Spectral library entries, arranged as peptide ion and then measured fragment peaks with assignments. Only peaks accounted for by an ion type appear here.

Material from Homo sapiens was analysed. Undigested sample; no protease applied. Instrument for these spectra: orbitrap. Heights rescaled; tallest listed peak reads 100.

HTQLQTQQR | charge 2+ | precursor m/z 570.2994
84.046,17.0 = imm(Q-NH3);
110.072,100.0 = imm(H);
112.087,18.3 = imm(R-NH3);
175.119,33.6 = y1;
239.114,26.6 = b2;
532.274,4.4 = y4;
660.340,14.8 = y5;
773.423,16.0 = y6;
884.461,5.1 = y7-NH3;
901.484,54.6 = y7;
1002.526,36.1 = y8
Match confidence: confident

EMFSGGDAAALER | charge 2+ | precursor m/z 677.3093
102.056,2.8 = a1;
104.053,1.1 = imm(M);
120.081,68.5 = imm(F);
145.061,1.0 = SG internal;
158.092,1.0 = y1-NH3;
175.119,15.3 = y1;
207.113,14.1 = FS-CO internal;
217.098,3.6 = FS-H2O internal;
233.096,38.1 = a2;
235.108,8.5 = FS internal;
243.081,5.6 = b2-H2O;
261.091,30.0 = b2;
304.163,6.7 = y2;
317.110,3.6 = SGGD internal;
390.150,4.7 = b3-H2O;
408.158,3.8 = b3;
417.247,6.8 = y3;
477.181,3.1 = b4-H2O;
488.283,12.8 = y4;
538.260,2.4 = y11-H2O^2+;
559.321,16.5 = y5;
630.358,34.1 = y6;
745.386,11.4 = y7;
802.407,28.5 = y8;
859.428,78.5 = y9;
928.451,4.5 = y10-H2O;
946.459,100.0 = y10;
1075.515,2.6 = y11-H2O;
1093.531,57.6 = y11
Match confidence: confident

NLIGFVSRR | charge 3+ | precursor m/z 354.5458
86.097,45.7 = imm(L/I);
87.056,5.2 = a1;
112.088,3.2 = imm(R-NH3);
120.081,9.9 = imm(F);
175.120,8.5 = y1;
177.103,3.4 = GF-CO internal;
187.108,4.1 = VS internal;
200.140,28.5 = a2;
205.097,2.1 = GF internal;
209.630,1.0 = y3^2+;
211.107,2.3 = b2-NH3;
228.135,4.6 = b2;
259.165,6.5 = y4^2+;
318.180,1.1 = IGF internal;
401.226,6.2 = y3-NH3;
408.746,1.9 = y7-H2O^2+;
409.239,2.7 = y7-NH3^2+;
500.295,5.4 = y4-NH3;
517.325,2.0 = y4;
647.359,2.4 = y5-NH3;
664.389,13.7 = y5;
704.385,8.8 = y6-NH3;
721.414,100.0 = y6;
834.496,91.9 = y7;
947.581,9.7 = y8
Match confidence: confident

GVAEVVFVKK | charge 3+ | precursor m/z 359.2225
84.045,2.0 = imm(E-H2O);
84.081,9.0 = imm(K-NH3);
102.055,5.9 = imm(E);
120.081,10.9 = imm(F);
129.103,100.0 = a2;
130.087,4.5 = y1-NH3;
147.113,7.2 = y1;
157.098,14.2 = b2;
171.150,4.3 = VV-CO internal;
173.093,22.0 = AE-CO internal;
199.145,3.4 = VV internal;
201.087,28.7 = AE internal;
219.150,3.1 = VF-CO internal;
228.134,1.6 = b3;
228.171,5.7 = VK internal;
247.145,5.4 = VF internal;
257.198,2.9 = y2-H2O;
261.177,1.1 = y4^2+;
275.208,12.0 = y2;
300.156,6.6 = VAE internal;
310.711,1.4 = y5^2+;
346.212,8.9 = VVF internal;
374.277,5.5 = y3;
375.238,1.1 = FVK internal;
445.283,1.1 = VVFV internal;
521.346,19.1 = y4;
620.414,17.4 = y5;
719.482,17.2 = y6;
830.516,7.4 = y7-H2O;
848.530,4.2 = y7;
919.562,5.1 = y8
Match confidence: confident